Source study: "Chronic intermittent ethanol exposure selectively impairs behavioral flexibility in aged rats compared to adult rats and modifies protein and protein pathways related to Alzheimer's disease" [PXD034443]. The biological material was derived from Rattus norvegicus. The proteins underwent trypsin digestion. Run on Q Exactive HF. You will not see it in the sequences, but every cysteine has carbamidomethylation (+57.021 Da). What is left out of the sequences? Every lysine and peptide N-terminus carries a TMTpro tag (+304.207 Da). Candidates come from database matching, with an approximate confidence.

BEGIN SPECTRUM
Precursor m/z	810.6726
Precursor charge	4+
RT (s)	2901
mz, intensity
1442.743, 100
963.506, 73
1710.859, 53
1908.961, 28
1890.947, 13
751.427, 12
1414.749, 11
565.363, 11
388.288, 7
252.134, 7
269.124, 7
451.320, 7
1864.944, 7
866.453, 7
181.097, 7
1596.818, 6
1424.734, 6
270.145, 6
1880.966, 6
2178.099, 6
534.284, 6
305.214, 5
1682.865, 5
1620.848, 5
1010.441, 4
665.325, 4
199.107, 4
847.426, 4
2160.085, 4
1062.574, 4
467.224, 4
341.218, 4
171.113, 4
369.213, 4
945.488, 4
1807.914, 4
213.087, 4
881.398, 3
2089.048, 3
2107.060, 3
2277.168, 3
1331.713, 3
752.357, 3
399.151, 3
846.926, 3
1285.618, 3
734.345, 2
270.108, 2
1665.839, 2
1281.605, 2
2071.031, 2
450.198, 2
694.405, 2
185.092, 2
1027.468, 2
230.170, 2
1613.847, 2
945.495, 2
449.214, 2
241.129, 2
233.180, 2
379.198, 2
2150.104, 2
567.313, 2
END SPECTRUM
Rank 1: GGDMSEEKPGNPTPTAVPDGENK
Est. probability: 99%
Modified residues: only the fixed ones | Calculated mass: 3238.6598 Da | Cleavages seen: 18 of 22 | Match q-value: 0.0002 | Precursor neutral mass: 3238.661 Da | Residues whose order the peaks leave open: G1-D3, P9-G10, P14-T15
What each peak is:
1442.743 b8
963.506 y6
1710.859 b11
1908.961 b13
1890.947 b13-18
751.427 y4
1414.749 y11-18
565.363 y2
252.134 PTA-18 internal
269.124 PGN internal
451.320 y1
866.453 y5
181.097 PT-18 internal
1596.818 b10
1424.734 b8-18
270.145 PTA internal
1880.966 a13
2178.099 b16
534.284 b3
305.214 intact tag
1682.865 y14-18
1010.441 b7
665.325 b4
199.107 PT internal
847.426 b11-17^2+
2160.085 b16-18
1062.574 y7
467.224 PGNPT internal
171.113 AV internal
369.213 PTAV internal
1807.914 b12
213.087 PD internal
881.398 b6
2089.048 b15-18
2107.060 b15
2277.168 b17
1331.713 y10
752.357 b5
399.151 PDGE internal
846.926 b11-18^2+
734.345 b5-18
270.108 PDG internal
694.405 y3
185.092 PD-28 internal
945.495 y6-18
2150.104 a16
567.313 y8^2+